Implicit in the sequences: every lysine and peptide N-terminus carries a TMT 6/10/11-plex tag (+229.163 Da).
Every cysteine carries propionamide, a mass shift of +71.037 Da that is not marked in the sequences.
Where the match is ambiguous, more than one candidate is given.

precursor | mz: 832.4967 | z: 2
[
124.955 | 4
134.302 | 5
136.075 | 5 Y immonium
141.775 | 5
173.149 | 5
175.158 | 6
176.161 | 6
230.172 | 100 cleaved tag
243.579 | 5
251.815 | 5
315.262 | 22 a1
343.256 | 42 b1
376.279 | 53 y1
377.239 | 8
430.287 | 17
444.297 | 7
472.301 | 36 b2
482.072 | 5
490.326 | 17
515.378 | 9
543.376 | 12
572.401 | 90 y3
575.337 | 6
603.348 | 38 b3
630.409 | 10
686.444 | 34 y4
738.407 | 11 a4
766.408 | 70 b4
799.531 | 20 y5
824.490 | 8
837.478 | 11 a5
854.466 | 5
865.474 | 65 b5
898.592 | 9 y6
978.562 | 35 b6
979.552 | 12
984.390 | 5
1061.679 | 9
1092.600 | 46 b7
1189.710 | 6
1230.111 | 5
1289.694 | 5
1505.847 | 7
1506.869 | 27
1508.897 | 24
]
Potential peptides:
#1 LEMYVLNPVK	0.99
Molecular formula: C72[13C]8H132N14[15N]2O19S
Calculated monoisotopic mass: 1662.9784 Da
Precursor mass error: +0.2 ppm
Intensity explained: 74%
Cleavages seen: 8 of 9
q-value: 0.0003
Protein match: Microtubule-associated protein 1B (Map1b, P14873)
Location: 420-429
Observed mass: 1662.979 Da
Stretches of unproven order: P8-V9

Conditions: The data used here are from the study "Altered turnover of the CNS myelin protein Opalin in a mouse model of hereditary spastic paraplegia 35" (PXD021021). The sample derives from Mus musculus. Myelin purified from brain by sucrose gradient; acetone precipitation, DTT reduction, acrylamide alkylation, trypsin digestion, TMTsixplex labelling, OFFGEL fractionation (12 fractions), StageTip desalting; Easy-nLC C18 60 min gradient, Orbitrap Velos HCD top10. Experimental condition: material: brain myelin; mixed conditions: wild type and FA2H knockout at 6, 13 and 17 months. The digest was prepared with trypsin. Measurements were performed with LTQ Orbitrap Velos as the instrument. These are deconvoluted peaks, so an ion of higher charge, the precursor included, can appear at its 1+ m/z.